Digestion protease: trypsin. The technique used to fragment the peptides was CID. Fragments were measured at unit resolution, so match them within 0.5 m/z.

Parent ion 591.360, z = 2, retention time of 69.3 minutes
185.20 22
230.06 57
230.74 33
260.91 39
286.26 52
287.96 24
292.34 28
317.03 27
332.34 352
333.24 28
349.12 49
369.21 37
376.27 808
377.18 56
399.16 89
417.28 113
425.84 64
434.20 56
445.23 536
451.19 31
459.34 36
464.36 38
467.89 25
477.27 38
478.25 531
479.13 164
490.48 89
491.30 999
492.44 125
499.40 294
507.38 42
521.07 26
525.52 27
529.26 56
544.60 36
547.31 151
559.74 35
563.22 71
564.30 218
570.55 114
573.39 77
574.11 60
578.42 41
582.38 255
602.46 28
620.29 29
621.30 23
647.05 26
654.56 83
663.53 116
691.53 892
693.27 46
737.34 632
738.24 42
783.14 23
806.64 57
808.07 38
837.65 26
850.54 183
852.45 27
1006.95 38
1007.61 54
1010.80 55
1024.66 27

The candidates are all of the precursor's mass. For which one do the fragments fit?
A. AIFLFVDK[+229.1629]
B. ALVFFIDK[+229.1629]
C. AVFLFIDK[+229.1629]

Result: A, AIFLFVDK[+229.1629]. Matched b and y ions: 12 for A, 7 for B and 5 for C.

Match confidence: highly likely, 95%
Explained peaks: 185.20 [b2]; 332.34 [b3]; 369.21 [y4(2+)]; 376.27 [y1]; 377.18 [y1+i]; 425.84 [y5(2+)]; 445.23 [b4]; 490.48 [y6-18(2+)]; 491.30 [y2]; 492.44 [y2+i]; 499.40 [y6(2+)]; 547.31 [y7-18(2+) or y7-17(2+)]; 564.30 [a5]; 573.39 [y3-17]; 582.38 [p-18(2+)]; 691.53 [b6]; 737.34 [y4]; 738.24 [y4+i]; 850.54 [y5]